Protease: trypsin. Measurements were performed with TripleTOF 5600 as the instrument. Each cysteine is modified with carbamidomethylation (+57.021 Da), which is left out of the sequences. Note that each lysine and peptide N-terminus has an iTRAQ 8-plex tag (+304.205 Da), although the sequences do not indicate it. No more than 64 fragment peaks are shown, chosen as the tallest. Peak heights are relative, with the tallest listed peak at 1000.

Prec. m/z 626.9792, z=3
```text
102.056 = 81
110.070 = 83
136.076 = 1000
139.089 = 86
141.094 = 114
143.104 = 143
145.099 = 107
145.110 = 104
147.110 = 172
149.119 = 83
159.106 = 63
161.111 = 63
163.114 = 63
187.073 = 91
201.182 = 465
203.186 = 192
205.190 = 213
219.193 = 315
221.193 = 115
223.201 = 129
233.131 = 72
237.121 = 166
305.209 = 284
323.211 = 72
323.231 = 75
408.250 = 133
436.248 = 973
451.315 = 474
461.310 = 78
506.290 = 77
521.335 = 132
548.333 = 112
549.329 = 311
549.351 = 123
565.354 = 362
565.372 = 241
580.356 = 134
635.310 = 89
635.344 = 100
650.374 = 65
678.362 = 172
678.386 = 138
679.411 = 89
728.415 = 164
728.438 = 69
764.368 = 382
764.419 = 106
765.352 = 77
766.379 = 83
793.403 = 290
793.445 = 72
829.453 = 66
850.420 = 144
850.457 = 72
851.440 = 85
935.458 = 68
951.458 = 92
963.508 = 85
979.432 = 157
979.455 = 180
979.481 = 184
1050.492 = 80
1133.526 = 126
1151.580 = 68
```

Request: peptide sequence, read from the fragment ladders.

The precursor is at m/z 626.9792, its charge is 3+, and its neutral mass is 1877.916 Da.

We read the y series from the C-terminus, starting from water plus a proton (19.018):
y1 451.315: +432.297 = K(+304.21)
y2 565.354: +114.039 = N
y3 728.415: +163.061 = Y
y4 829.453: +101.038 = T
Between the last y ion and the whole peptide (MH+): 1049.47 = a gap that this step does not resolve

The b-ion series, read from the N-terminus, with a start of 1.007 (one proton):
b1 436.248: +435.241 = M with the terminal +304.21
b2 549.329: +113.081 = L/I
b3 678.386: +129.057 = E
b4 793.403: +115.017 = D
b5 850.420: +57.017 = G
b6 979.455: +129.035 = E
b7 1050.492: +71.037 = A

Peptide matched to the spectrum: MIEDGEATYNK, computed mass 1877.965 Da. The steps do not tell L from I, so the letters chosen there are not shown by the ladders.

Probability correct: 99%
Fragment matches: 136.076: imm(Y) | 305.209: whole tag | 408.250: a1 | 436.248: b1 | 451.315: y1 | 521.335: a2 | 548.333: y2-NH3 | 549.329: b2 | 565.354: y2 | 650.374: a3 | 678.386: b3 | 728.415: y3 | 793.403: b4 | 829.453: y4 | 850.420: b5 | 979.455: b6 | 1050.492: b7 | 1133.526: b8-H2O